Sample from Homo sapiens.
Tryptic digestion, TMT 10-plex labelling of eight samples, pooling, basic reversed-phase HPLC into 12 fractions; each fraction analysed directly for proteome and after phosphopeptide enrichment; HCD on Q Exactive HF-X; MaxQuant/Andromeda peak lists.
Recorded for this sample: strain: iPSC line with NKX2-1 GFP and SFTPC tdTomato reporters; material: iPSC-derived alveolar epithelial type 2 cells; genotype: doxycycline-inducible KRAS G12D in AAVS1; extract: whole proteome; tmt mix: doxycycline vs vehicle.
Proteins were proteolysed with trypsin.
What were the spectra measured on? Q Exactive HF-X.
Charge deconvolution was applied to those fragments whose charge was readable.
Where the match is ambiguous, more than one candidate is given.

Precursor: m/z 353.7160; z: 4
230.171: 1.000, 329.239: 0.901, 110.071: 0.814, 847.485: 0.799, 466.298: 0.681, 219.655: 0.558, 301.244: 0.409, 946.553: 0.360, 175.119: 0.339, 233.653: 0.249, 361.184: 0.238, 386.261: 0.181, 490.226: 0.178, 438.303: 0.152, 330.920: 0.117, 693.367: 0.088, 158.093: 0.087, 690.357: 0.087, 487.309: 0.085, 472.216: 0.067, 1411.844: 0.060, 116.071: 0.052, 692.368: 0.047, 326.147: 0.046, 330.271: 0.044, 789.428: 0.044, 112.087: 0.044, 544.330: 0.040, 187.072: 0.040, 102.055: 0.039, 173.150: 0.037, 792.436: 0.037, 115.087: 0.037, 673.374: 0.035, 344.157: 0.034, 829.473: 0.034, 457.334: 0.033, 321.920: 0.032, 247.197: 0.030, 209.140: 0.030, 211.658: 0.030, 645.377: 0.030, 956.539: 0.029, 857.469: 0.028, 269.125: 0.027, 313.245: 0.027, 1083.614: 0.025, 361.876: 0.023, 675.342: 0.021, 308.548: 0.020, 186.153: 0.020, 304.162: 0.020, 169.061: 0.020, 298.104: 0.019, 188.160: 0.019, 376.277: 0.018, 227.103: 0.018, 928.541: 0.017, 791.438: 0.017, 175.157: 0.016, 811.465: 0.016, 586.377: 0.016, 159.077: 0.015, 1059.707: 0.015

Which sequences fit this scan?
[+229.1629]-VHVK[+229.1629]EGER
Certainty: secure

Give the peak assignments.
102.055: Imm-E
110.071: Imm-H
112.087: Imm-R-17
158.093: y1-17
159.077: internal-EG-28
169.061: internal-EG-18
175.119: y1
187.072: internal-EG
230.171: tag ion
233.653: b2(2+)
301.244: a1
304.162: y2
329.239: b1
344.157: y3-17
361.184: y3
361.876: y7(3+)
438.303: a2
457.334: internal-VK[+229.1629]
466.298: b2
472.216: y4-18
487.309: internal-K[+229.1629]E
490.226: y4
544.330: internal-K[+229.1629]EG
586.377: internal-VK[+229.1629]E
673.374: internal-K[+229.1629]EGE
829.473: y5-18
847.485: y5
928.541: y6-18
946.553: y6
1083.614: y7
1411.844: precursor

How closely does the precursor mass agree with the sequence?
Theory gives m/z 353.7160; the error is then 0.0 ppm.

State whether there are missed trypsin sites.
The missed-cleavage count is 1, with no cut after K4.